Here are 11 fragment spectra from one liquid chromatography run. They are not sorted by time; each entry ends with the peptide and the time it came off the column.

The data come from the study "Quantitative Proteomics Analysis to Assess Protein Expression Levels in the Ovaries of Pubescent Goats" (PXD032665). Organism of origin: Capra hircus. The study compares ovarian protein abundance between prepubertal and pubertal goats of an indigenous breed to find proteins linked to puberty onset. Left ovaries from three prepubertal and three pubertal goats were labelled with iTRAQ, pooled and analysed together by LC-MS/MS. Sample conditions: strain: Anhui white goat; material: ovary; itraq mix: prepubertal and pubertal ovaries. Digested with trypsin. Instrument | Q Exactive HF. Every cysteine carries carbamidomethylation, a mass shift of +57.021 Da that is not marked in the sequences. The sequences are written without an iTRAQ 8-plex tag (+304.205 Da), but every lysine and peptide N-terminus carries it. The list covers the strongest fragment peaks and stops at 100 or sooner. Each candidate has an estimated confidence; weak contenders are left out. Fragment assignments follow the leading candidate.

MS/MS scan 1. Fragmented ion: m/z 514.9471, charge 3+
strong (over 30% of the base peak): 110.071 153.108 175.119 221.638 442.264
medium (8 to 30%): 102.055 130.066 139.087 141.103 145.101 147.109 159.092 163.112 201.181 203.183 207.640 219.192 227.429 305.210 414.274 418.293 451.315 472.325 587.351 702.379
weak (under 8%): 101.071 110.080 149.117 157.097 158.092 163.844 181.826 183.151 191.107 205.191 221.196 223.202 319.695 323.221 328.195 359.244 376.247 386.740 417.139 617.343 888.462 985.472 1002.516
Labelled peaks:
- 110.071: imm H
- 158.092: y1-NH3
- 159.092: imm W
- 175.119: y1
- 221.638: b1++
- 328.195: b3++
- 359.244: y3
- 414.274: a1
- 417.139: internal-WDD
- 442.264: b1
- 472.325: y4
- 587.351: y5
- 702.379: y6
- 888.462: y7
- 985.472: y8-NH3
- 1002.516: y8
Matches:
1. HVNWDDLLAR | confident
Retention time: 43.2 min

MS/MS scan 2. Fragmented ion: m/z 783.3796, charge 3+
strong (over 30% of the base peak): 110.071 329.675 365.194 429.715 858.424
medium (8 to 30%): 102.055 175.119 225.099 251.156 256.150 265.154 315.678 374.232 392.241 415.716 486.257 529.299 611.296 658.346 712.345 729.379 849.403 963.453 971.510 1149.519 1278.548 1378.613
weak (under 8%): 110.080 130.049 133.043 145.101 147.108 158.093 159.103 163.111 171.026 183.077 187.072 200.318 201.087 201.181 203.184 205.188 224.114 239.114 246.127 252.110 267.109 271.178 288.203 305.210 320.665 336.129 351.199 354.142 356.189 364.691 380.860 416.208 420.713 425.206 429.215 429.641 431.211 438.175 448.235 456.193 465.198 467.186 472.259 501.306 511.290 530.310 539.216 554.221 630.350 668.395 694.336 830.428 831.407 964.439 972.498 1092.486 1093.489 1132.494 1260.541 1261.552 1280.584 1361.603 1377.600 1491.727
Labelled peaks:
- 102.055: imm E
- 110.071: imm H
- 133.043: imm C(cam)
- 158.093: y1-NH3
- 175.119: y1
- 183.077: internal-EA-H2O
- 187.072: internal-EG
- 201.087: internal-EA
- 224.114: internal-NH-CO
- 239.114: internal-HT
- 252.110: internal-NH
- 256.150: b2-H2O++
- 265.154: b2++
- 267.109: internal-HE
- 271.178: y2-NH3
- 288.203: y2
- 305.210: cleaved tag
- 329.675: b3++
- 356.189: b4-H2O++
- 365.194: b4++
- 392.241: b1
- 420.713: b5-H2O++
- 425.206: y6++
- 429.715: b5++
- 431.211: y3-NH3
- 438.175: internal-GENH
- 448.235: y3
- 467.186: internal-HEAE
- 486.257: b6++
- 501.306: a2
- 511.290: b2-H2O
- 529.299: b2
- 611.296: y4
- 630.350: a3
- 658.346: b3
- 694.336: y5-H2O
- 712.345: y5
- 729.379: b4
- 830.428: a5
- 849.403: y6
- 858.424: b5
- 963.453: y7
- 971.510: b6
- 1092.486: y8
- 1093.489: y8 M+1
- 1132.494: y9-NH3
- 1149.519: y9
- 1260.541: y10-H2O
- 1261.552: y10-H2O M+1
- 1278.548: y10
Matches:
1. SHEAEIVEGENHTYCIR | confident
Retention time: 30.6 min

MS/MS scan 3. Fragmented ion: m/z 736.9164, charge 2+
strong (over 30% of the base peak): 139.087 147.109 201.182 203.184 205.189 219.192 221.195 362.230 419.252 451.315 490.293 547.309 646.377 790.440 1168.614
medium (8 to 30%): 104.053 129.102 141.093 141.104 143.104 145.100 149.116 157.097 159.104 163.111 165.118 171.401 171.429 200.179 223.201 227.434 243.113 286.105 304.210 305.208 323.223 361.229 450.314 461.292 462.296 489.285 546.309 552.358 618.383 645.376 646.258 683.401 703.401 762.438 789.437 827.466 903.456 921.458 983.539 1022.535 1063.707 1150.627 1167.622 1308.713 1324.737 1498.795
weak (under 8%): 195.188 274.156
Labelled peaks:
- 104.053: imm M
- 305.208: cleaved tag
- 362.230: b1
- 419.252: b2
- 451.315: y1
- 462.296: a3
- 490.293: b3
- 547.309: b4
- 552.358: y2
- 618.383: a5
- 646.377: b5
- 683.401: y3
- 703.401: b6
- 762.438: a7
- 790.440: b7
- 827.466: y5
- 903.456: b8-H2O
- 921.458: b8
- 983.539: y7
- 1022.535: b9
Matches:
1. GGAGVGSMTK | confident
Retention time: 26.9 min

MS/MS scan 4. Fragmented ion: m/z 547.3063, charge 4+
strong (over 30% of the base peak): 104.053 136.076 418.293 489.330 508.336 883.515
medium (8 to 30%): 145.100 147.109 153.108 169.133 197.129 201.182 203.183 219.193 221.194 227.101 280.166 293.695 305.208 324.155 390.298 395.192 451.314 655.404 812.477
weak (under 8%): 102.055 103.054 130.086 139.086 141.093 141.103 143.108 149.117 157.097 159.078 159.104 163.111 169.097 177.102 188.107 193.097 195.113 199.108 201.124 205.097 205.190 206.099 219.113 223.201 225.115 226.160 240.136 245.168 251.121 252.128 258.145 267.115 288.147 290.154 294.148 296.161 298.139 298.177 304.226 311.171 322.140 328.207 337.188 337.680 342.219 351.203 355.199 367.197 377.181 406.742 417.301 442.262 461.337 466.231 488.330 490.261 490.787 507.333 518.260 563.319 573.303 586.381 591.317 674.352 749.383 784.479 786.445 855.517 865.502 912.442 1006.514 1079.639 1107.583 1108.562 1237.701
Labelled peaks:
- 102.055: imm E
- 104.053: imm M
- 136.076: imm Y
- 141.103: internal-AP-CO
- 169.097: internal-AP
- 169.133: internal-PV-CO
- 177.102: internal-FG-CO
- 195.113: internal-PP
- 197.129: internal-PV
- 199.108: internal-PE-CO
- 201.124: internal-VT
- 205.097: internal-FG
- 226.160: y1++
- 227.101: internal-PE
- 258.145: internal-VTG
- 298.139: internal-PEA
- 305.208: cleaved tag
- 322.140: internal-TGY
- 324.155: internal-PPE
- 328.207: y3++
- 390.298: a1
- 395.192: internal-APPE
- 418.293: b1
- 451.314: y1
- 461.337: a2
- 489.330: b2
- 508.336: y2
- 518.260: internal-PVTGY
- 586.381: b3
- 655.404: y3
- 784.479: a5
- 786.445: y4
- 812.477: b5
- 855.517: a6
- 865.502: b6-H2O
- 883.515: b6
- 1006.514: y6
- 1079.639: b8
- 1107.583: y7
- 1237.701: b10
Matches:
1. IAPPEAPVTGYMFGK | confident
Retention time: 50.2 min

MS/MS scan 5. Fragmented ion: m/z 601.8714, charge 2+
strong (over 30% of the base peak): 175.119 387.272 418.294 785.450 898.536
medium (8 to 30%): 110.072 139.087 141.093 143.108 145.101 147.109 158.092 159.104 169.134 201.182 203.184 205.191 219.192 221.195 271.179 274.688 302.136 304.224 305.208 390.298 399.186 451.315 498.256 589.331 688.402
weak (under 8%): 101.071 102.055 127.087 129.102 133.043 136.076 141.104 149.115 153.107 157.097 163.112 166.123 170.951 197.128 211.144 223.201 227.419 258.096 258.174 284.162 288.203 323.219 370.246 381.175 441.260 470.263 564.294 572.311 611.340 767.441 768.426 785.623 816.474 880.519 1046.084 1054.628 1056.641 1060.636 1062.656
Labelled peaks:
- 158.092: y1-NH3
- 175.119: y1
- 271.179: y2-NH3
- 284.162: internal-PVS
- 288.203: y2
- 302.136: internal-VSD
- 370.246: y3-NH3
- 387.272: y3
- 390.298: a1
- 399.186: internal-PVSD
- 418.294: b1
- 498.256: internal-PVSDV
- 589.331: y5
- 611.340: internal-PVSDVL
- 688.402: y6
- 767.441: y7-H2O
- 768.426: y7-NH3
- 785.450: y7
- 816.474: b5
Matches:
1. LPVSDVLR | confident
Retention time: 44.4 min

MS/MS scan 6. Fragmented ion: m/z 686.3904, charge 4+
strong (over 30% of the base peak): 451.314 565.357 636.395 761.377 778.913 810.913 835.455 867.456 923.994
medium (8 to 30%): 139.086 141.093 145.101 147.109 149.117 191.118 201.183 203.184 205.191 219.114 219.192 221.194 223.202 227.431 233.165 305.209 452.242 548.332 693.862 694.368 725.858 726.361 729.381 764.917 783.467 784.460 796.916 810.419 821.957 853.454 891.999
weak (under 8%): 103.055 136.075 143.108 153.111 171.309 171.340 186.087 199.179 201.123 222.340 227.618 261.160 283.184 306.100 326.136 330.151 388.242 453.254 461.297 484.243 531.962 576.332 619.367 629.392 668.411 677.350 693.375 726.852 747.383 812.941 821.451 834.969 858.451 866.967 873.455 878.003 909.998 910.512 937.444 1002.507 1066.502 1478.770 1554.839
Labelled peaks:
- 186.087: internal-AN
- 191.118: internal-FA-CO
- 219.114: internal-FA
- 233.165: internal-LF-CO
- 261.160: internal-LF
- 283.184: y2++
- 305.209: cleaved tag
- 451.314: y1
- 452.242: b1
- 548.332: y2-NH3
- 565.357: y2
- 619.367: y3-NH3
- 629.392: b3-CH4SO
- 636.395: y3
- 725.858: b9++
- 726.361: b9++ M+1
- 761.377: b10++
- 783.467: y4
- 810.913: b11++
- 858.451: b12-H2O++
- 867.456: b12++
- 873.455: b5-CH4SO
- 923.994: b13++
- 937.444: b5
- 1002.507: b6-CH4SO
- 1066.502: b6
Matches:
1. M(ox)LQEDELRDAVLLLFANK | confident
Retention time: 58.4 min

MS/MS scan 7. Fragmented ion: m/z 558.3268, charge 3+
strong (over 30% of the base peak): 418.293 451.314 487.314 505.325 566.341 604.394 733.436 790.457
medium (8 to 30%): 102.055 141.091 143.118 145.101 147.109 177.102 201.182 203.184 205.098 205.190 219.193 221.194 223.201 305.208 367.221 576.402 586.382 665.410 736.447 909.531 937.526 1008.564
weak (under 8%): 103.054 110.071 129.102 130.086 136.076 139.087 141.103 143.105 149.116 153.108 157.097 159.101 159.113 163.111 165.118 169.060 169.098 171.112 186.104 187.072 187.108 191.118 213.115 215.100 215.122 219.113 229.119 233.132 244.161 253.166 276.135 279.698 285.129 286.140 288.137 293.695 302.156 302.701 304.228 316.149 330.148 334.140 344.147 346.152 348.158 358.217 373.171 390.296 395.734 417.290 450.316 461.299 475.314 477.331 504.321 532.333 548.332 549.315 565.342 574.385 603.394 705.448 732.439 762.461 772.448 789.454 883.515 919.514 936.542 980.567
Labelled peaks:
- 102.055: imm E
- 143.118: internal-AV-CO
- 159.113: internal-SV-CO
- 169.060: internal-EG-H2O
- 169.098: internal-SV-H2O
- 171.112: internal-AV
- 177.102: internal-GF-CO
- 187.072: internal-EG
- 187.108: internal-SV
- 191.118: internal-FA-CO
- 205.098: internal-GF
- 215.100: internal-VD
- 219.113: internal-FA
- 229.119: internal-VE
- 276.135: internal-GFA
- 286.140: internal-VEG
- 316.149: internal-SVE
- 334.140: internal-EGF
- 373.171: internal-SVEG
- 390.296: a1
- 418.293: b1
- 451.314: y1
- 477.331: a2
- 487.314: b2-H2O
- 505.325: b2
- 548.332: y2-H2O
- 549.315: y2-NH3
- 566.341: y2
- 576.402: a3
- 586.382: b3-H2O
- 604.394: b3
- 665.410: y3
- 733.436: b4
- 736.447: y4
- 762.461: a5
- 772.448: b5-H2O
- 790.457: b5
- 883.515: y5
- 909.531: a6
- 919.514: b6-H2O
- 937.526: b6
- 980.567: a7
- 1008.564: b7
Matches:
1. LSVEGFAVDK | confident
Retention time: 44.6 min

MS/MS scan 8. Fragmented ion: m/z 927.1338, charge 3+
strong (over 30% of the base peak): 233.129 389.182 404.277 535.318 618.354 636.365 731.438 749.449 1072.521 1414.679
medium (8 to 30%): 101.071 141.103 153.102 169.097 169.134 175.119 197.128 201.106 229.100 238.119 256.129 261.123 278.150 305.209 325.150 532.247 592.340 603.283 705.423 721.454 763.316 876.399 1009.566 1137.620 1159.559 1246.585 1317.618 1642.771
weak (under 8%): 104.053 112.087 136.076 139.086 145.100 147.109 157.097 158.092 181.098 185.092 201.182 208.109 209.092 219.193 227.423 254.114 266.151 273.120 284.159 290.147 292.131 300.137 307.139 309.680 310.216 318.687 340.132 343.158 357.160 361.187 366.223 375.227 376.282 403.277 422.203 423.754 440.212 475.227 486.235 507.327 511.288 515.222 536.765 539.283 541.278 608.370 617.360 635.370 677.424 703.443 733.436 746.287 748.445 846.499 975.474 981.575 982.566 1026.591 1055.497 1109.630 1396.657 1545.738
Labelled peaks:
- 101.071: imm Q
- 104.053: imm M
- 112.087: imm R-NH3
- 136.076: imm Y
- 141.103: internal-PA-CO
- 157.097: internal-SP-CO
- 158.092: y1-NH3
- 169.097: internal-PA
- 169.134: internal-PV-CO
- 175.119: y1
- 185.092: internal-SP
- 197.128: internal-PV
- 201.106: internal-PM-CO
- 229.100: internal-PM
- 233.129: internal-PY-CO
- 238.119: y4++
- 256.129: internal-PAS
- 261.123: internal-PY
- 266.151: internal-SPV-H2O
- 273.120: y2-NH3
- 284.159: internal-SPV
- 290.147: y2
- 292.131: internal-YQ
- 300.137: internal-MPA
- 343.158: internal-PASS
- 357.160: internal-QPM
- 376.282: a1
- 389.182: internal-PYQ
- 404.277: b1
- 440.212: internal-PASSP
- 475.227: y4
- 486.235: internal-PYQP
- 507.327: a2
- 515.222: y5-NH3
- 532.247: y5
- 535.318: b2
- 536.765: y10++
- 539.283: internal-PASSPV
- 541.278: internal-PVICA
- 603.283: y6
- 608.370: a3
- 618.354: b3-H2O
- 636.365: b3
- 721.454: a4
- 731.438: b4-H2O
- 746.287: y7-NH3
- 749.449: b4
- 763.316: y7
- 846.499: b5
- 876.399: y8
- 975.474: y9
- 981.575: a6
- 1009.566: b6
- 1055.497: y10-NH3
- 1072.521: y10
- 1109.630: a7
- 1137.620: b7
- 1159.559: y11
- 1246.585: y12
- 1317.618: y13
- 1396.657: y14-H2O
- 1414.679: y14
- 1545.738: y15
- 1642.771: y16
Matches:
1. VMTIPYQPMPASSPVICAGGQDR | confident
Retention time: 50.9 min

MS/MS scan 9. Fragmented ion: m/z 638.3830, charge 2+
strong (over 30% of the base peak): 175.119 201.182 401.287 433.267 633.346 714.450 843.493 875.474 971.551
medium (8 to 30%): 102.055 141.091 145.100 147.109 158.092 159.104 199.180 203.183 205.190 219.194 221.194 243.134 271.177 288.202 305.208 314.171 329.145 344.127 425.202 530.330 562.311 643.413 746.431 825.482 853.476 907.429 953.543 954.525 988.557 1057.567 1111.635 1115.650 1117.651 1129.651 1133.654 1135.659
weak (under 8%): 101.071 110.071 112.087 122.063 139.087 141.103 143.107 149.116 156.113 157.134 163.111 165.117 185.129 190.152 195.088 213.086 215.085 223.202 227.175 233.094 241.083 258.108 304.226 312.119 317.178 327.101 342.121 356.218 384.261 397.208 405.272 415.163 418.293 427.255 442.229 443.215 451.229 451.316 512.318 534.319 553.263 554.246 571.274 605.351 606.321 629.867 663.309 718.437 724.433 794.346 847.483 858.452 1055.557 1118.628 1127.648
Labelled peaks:
- 101.071: imm Q
- 102.055: imm E
- 112.087: imm R-NH3
- 157.134: internal-AL-CO
- 158.092: y1-NH3
- 175.119: y1
- 185.129: internal-AL
- 199.180: internal-LI-CO
- 227.175: internal-LI
- 243.134: internal-LE
- 271.177: y2-NH3
- 288.202: y2
- 314.171: internal-EAL
- 356.218: internal-LEL
- 384.261: y3-NH3
- 401.287: y3
- 405.272: a1
- 427.255: internal-ALEL
- 433.267: b1
- 443.215: internal-EALE
- 512.318: y4-H2O
- 530.330: y4
- 534.319: a2
- 562.311: b2
- 605.351: a3
- 629.867: precursor-NH3++
- 633.346: b3
- 643.413: y5
- 714.450: y6
- 718.437: a4
- 746.431: b4
- 825.482: y7-H2O
- 843.493: y7
- 847.483: a5
- 858.452: b5-NH3
- 875.474: b5
- 988.557: b6
Matches:
1. QEALELIR | confident
Retention time: 43.0 min

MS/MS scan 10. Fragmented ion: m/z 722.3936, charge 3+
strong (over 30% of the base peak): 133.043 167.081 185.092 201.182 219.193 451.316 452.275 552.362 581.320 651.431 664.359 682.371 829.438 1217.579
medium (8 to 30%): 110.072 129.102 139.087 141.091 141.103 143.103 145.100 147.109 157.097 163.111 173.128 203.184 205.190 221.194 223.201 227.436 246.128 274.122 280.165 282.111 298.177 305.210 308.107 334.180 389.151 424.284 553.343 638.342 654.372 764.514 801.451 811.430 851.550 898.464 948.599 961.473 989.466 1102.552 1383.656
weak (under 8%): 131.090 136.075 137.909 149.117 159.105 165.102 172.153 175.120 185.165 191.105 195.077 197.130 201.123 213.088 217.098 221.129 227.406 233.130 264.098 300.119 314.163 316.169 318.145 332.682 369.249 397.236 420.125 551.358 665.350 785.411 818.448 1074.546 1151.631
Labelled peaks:
- 133.043: imm C(cam)
- 157.097: internal-PS-CO
- 167.081: internal-PS-H2O
- 173.128: internal-SL-CO
- 185.092: internal-PS
- 201.123: internal-SL
- 246.128: internal-CL-CO
- 274.122: internal-CL
- 280.165: internal-PSL-H2O
- 298.177: internal-PSL
- 300.119: internal-DPS
- 305.210: cleaved tag
- 308.107: internal-FC
- 424.284: a1
- 451.316: y1
- 452.275: b1
- 552.362: y2
- 581.320: b2
- 651.431: y3
- 654.372: a3
- 664.359: b3-H2O
- 682.371: b3
- 764.514: y4
- 811.430: b4-H2O
- 829.438: b4
- 851.550: y5
- 948.599: y6
- 961.473: a5
- 989.466: b5
- 1102.552: b6
- 1217.579: b7
- 1383.656: b9-H2O
Matches:
1. FETFCLDPSLVTK | confident
Retention time: 54.7 min

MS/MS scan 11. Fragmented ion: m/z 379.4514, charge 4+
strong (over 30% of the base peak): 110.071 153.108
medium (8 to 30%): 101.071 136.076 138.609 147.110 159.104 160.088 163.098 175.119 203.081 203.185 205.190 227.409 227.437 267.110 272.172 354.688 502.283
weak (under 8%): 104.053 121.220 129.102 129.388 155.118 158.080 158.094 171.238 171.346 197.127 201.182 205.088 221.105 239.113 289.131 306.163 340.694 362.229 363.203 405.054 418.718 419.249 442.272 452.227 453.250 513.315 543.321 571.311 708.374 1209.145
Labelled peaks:
- 101.071: imm Q
- 104.053: imm M
- 110.071: imm H
- 158.094: y1-NH3
- 175.119: y1
- 289.131: y2-NH3
- 306.163: y2
- 354.688: b3++
- 418.718: b4++
- 419.249: y3
- 442.272: b1
- 502.283: y4-CH4SO
- 543.321: a2
- 571.311: b2
- 708.374: b3
Matches:
1. HEHQLM(ox)LMR | confident
Retention time: 24.2 min